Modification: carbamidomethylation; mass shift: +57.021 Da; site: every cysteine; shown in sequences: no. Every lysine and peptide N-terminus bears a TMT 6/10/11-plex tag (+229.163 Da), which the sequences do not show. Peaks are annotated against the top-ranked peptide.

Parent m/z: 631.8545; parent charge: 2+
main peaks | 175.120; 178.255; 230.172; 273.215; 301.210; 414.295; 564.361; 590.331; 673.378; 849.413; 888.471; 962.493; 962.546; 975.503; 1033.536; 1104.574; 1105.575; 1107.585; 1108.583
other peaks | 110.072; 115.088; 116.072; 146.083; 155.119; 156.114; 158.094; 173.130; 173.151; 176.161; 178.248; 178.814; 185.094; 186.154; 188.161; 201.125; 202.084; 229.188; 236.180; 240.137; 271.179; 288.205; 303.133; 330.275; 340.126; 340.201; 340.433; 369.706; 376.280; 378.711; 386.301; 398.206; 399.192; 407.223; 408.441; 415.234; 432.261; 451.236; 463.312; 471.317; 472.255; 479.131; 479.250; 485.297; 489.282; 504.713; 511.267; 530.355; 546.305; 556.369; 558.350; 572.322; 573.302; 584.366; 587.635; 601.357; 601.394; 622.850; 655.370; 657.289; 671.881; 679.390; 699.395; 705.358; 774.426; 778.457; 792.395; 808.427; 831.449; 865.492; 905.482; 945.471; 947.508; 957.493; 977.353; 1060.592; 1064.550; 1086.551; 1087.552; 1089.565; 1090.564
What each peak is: 175.12 = y1 +R, 288.21 = y2 +I, 432.26 = y4 +GS, 489.28 = y5 +G, 590.33 = y6 +T, 705.36 = y7 +D, 792.40 = y8 +S, 849.41 = y9 +G, 962.49 = y10 +L, 301.21 = b1 +A, 414.30 = b2 +L, 471.32 = b3 +G, 558.35 = b4 +S, 673.38 = b5 +D, 774.43 = b6 +T, 831.45 = b7 +G, 888.47 = b8 +G, 975.50 = b9 +S, 158.09 = y1-NH3, 271.18 = y2-NH3, 415.23 = y4-NH3, 472.26 = y5-NH3, 572.32 = y6-H2O, 573.30 = y6-NH3, 945.47 = y10-NH3, 655.37 = b5-H2O, 957.49 = b9-H2O, 273.22 = a1, 386.30 = a2, 530.36 = a4, 947.51 = a9, 622.85 = precursor-H2O++, 173.13 = internal SI-CO, 201.13 = internal SI, 202.08 = internal GGS, 303.13 = internal TGGS, 230.17 = intact tag
Potential peptides: {"ALGSDTGGSIR": "99%"}
Formula: C49[13C]4H92N15[15N]O19 | Precursor mass error: +9.1 ppm | Bonds covered: 10 of 10 | Species: Desulfitobacterium hafniense | Cleavage: one end was not made by the enzyme

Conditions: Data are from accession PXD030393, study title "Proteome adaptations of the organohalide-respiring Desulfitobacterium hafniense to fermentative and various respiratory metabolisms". Source species: Desulfitobacterium hafniense DCB-2. Experimental condition: strain: DCB-2; material: cells; extract: OFF-Gel peptide fraction; fraction: 05. Protease used: trypsin. Acquisition: HCD on Orbitrap Fusion Lumos.